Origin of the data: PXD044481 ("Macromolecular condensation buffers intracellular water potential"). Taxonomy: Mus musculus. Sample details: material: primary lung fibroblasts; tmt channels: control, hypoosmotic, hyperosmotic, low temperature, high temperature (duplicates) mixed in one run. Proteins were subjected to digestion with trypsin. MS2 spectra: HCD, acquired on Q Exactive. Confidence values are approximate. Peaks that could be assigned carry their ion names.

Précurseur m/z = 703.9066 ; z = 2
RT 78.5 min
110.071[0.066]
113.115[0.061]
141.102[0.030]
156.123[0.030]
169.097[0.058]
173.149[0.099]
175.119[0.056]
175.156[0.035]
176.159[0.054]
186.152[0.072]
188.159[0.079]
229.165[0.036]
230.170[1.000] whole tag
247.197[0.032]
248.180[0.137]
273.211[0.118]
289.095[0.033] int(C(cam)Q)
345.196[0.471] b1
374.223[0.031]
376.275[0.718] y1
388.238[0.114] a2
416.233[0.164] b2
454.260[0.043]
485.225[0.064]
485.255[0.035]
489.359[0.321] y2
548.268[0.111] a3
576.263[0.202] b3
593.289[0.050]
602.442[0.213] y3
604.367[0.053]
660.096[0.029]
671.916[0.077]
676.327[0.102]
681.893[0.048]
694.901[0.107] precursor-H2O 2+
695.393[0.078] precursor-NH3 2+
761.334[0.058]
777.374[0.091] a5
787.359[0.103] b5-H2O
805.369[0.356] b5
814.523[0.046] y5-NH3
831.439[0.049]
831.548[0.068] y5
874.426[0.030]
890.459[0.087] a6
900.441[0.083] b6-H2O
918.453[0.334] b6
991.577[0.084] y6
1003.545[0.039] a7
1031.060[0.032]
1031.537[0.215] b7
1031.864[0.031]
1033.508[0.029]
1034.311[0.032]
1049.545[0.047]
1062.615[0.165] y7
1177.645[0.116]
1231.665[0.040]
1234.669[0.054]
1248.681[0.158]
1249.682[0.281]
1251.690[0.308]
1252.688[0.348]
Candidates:
1. (tmt)-DAC(cam)QTLLK(tmt) | almost certain
Backbone bonds with an ion: 6 of 7
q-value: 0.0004
From protein: Aldehyde oxidase 1 (Aox1, O54754)
Protein positions: 1096-1103
Observed mass: 1405.799 Da